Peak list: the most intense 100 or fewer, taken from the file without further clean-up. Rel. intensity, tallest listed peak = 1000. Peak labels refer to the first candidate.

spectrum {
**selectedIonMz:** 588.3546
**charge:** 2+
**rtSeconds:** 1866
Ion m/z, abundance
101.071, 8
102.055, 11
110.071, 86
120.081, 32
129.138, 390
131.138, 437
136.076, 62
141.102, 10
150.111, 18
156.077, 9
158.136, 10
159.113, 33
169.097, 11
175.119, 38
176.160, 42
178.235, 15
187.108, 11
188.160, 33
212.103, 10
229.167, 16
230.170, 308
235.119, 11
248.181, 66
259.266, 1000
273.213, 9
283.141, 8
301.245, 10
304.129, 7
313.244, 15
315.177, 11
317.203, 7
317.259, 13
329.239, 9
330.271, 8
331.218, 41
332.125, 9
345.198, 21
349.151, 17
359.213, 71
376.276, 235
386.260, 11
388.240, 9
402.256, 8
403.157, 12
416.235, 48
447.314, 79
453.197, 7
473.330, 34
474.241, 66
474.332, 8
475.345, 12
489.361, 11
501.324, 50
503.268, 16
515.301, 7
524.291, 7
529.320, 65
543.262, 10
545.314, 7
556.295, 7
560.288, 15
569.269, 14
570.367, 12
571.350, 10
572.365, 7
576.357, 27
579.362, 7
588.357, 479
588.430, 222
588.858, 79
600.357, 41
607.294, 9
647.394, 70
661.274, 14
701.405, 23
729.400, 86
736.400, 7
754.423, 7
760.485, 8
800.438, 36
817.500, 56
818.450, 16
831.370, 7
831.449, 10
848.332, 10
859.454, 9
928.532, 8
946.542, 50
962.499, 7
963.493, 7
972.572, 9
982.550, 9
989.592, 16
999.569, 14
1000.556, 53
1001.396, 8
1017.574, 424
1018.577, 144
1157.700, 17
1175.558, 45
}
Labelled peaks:
y1 376.276
y2 447.314
y3 576.357
y4 647.394
y5 760.485
y6 817.500
b1 359.213
b2 416.235
b3 529.320
b4 600.357
b5 729.400
b6 800.438
a1 331.218
a2 388.240
a3 501.324
a4 572.365
a5 701.405
parent²⁺ 588.357
Imm-E 102.055
intact tag 230.170
reporter ion 129.138
reporter ion 131.138
parent²⁺ M+1 588.858
Best candidate: [TMT6plex]-EGIAEAK[TMT6plex] [high]
Error: -1.4 ppm
Intensity explained: 46%
Cleavages seen: 6 of 6
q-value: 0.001
Measured neutral mass: 1174.695 Da

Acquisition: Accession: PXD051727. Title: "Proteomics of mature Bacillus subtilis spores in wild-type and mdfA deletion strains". This sample is of Bacillus subtilis PY79 origin. Sample conditions: strain: PY79; material: mature spores; extract: high pH reversed-phase peptide fraction; fraction: 2. Enzyme: trypsin. Instrument | Orbitrap Fusion.